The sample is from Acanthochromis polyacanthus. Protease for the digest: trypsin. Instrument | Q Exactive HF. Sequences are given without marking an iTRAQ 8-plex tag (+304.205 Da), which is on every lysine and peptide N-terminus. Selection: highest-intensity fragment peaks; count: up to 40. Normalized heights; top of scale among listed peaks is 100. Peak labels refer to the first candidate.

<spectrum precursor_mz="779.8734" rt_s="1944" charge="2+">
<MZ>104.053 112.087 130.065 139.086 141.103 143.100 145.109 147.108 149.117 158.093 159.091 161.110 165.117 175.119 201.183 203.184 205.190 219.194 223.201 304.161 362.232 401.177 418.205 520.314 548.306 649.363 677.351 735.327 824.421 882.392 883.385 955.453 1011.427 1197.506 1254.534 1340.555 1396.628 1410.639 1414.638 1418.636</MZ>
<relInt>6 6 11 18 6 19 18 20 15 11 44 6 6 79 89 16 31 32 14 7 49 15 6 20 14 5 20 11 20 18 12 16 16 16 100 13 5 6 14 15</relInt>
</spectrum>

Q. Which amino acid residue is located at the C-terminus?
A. Residue: arginine (R).

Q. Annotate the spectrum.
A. {"175.119": "y1", "304.161": "y2", "418.205": "y3", "735.327": "y5", "882.392": "y6", "1011.427": "y7", "1197.506": "y8", "362.232": "b1", "548.306": "b2", "677.351": "b3", "824.421": "b4", "955.453": "b5", "158.093": "y1-NH3", "401.177": "y3-NH3", "520.314": "a2", "649.363": "a3", "104.053": "immonium M", "112.087": "immonium R-NH3", "159.091": "immonium W"}

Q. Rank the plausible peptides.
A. GWEFMWNER (prob. 99%)

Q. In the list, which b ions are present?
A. b1, b2, b3, b4 and b5.